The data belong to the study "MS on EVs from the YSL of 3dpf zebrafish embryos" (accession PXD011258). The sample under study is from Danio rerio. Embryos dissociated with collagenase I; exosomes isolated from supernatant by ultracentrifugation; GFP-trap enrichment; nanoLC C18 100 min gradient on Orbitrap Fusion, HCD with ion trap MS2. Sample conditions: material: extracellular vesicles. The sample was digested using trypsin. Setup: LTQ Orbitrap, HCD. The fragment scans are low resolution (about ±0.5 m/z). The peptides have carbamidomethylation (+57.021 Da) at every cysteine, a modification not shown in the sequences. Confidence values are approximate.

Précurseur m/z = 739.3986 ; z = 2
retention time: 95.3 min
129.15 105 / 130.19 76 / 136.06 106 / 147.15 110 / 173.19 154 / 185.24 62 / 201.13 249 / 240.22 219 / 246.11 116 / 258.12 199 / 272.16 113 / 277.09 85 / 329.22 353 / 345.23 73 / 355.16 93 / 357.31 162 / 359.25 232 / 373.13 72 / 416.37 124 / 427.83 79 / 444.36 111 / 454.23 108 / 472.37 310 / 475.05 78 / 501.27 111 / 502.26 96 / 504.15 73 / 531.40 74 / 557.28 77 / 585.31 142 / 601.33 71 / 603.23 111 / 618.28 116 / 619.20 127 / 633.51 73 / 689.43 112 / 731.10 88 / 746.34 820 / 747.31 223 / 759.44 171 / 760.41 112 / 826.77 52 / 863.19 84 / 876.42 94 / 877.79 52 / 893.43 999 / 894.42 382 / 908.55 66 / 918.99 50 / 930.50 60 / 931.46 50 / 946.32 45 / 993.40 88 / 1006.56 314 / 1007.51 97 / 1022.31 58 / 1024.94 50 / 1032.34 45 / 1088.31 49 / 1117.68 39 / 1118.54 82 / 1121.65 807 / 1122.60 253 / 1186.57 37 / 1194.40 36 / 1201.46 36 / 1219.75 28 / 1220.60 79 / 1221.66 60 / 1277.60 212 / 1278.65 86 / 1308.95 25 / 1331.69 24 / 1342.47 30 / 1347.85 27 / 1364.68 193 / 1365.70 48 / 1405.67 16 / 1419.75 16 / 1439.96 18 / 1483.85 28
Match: ISGVDLFGASDAVVK - 0.99
Formula: C66H108N16O22; Calculated monoisotopic mass: 1476.7824 Da; Precursor error: +0.2 ppm; From protein: Coatomer subunit alpha (copa, Q6DRK5); Residues: 184-198; Precursor neutral mass: 1476.783 Da; Peptide ends: one end was not made by the enzyme; Order not fixed by the main ion series: none
Assignments:
893.43 y9
746.34 y8
1121.65 y11
894.42 y9 13C
329.22 a4
1006.56 y10
472.37 b5
1122.60 y11 13C
201.13 b2
747.31 y8 13C
240.22 b3-H2O
1277.60 y13
258.12 b3
1364.68 y14
357.31 b4
173.19 a2
585.31 b6
416.37 y4
246.11 y2
618.28 y6
689.43 y7
444.36 a5
147.15 y1
454.23 b5-H2O
129.15 y1-H2O
1007.51 y10 13C
876.42 y9-NH3
1278.65 y13 13C
1220.60 y12
557.28 a6
531.40 y5
345.23 y3
601.33 y6-NH3
1221.66 y12 13C
1365.70 y14 13C
1331.69 b14